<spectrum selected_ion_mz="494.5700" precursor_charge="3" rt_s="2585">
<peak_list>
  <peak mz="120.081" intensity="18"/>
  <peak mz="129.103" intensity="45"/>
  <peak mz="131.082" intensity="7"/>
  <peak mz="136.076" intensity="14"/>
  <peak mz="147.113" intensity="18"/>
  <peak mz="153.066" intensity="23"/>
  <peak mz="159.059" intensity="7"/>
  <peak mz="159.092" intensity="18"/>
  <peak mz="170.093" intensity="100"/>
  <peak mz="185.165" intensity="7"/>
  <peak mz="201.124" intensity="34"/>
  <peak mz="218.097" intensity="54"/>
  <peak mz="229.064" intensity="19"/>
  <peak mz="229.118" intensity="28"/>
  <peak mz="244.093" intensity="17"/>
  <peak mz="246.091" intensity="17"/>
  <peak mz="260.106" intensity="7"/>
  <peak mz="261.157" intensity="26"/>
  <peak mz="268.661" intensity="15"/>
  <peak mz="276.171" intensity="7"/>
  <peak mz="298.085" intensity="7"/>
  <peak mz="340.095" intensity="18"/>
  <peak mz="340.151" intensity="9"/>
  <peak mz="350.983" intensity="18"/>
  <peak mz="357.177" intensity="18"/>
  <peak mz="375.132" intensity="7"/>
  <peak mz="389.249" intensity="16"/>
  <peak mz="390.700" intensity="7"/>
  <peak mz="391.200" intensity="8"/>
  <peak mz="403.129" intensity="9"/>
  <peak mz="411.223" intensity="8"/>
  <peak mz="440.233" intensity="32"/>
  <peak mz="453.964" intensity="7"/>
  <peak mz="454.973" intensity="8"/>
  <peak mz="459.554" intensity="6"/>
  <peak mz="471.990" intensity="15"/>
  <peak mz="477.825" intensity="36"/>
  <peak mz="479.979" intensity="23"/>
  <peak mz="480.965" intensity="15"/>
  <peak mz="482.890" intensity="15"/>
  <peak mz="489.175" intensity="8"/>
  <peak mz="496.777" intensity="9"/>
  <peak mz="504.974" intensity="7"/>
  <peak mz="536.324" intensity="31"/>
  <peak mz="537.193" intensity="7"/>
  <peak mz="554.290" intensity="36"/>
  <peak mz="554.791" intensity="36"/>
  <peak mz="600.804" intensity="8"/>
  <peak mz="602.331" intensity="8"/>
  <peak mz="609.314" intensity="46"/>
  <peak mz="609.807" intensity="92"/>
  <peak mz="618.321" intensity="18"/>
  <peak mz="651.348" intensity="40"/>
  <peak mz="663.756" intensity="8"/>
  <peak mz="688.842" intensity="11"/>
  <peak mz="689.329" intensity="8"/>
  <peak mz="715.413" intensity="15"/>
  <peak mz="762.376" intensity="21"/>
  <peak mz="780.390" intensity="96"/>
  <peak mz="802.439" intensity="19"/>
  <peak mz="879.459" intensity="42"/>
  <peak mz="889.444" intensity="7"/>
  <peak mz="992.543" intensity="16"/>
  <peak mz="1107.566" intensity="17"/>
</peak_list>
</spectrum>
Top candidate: NMQDLVEDFKNK selected as M+1
Est. probability: 0.65
Not ruled out: NMQ[Deamidated]DLVEDFKNK (confidence 0.20); N[Deamidated]MQDLVEDFKNK (confidence 0.05)
Neutral mass: 1480.688 Da (M+1 peak)
Assignments, taking the likeliest candidate: imm(F) at 120.081 | y1-H2O at 129.103 | y2²⁺ at 131.082 | y1 at 147.113 | internal-DL-CO at 201.124 | a2 at 218.097 | b2-NH3 at 229.064 | internal-DL at 229.118 | internal-QD at 244.093 | b2 at 246.091 | internal-MQ at 260.106 | y2 at 261.157 | y4²⁺ at 268.661 | internal-FK at 276.171 | internal-QDL at 357.177 | internal-MQD at 375.132 | y3 at 389.249 | y6²⁺ at 390.700 | internal-DFK at 391.200 | y7²⁺ at 440.233 | b4 at 489.175 | y8²⁺ at 496.777 | y4 at 536.324 | y9²⁺ at 554.290 | y9²⁺ 13C at 554.791 | y10-H2O²⁺ at 609.314 | y10-NH3²⁺ at 609.807 | y10²⁺ at 618.321 | y5 at 651.348 | y6-H2O at 762.376 | y6 at 780.390 | y7 at 879.459 | y8 at 992.543 | y9 at 1107.566

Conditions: Taxon: Homo sapiens. The proteins underwent trypsin digestion. Tandem mass spectra were obtained by HCD.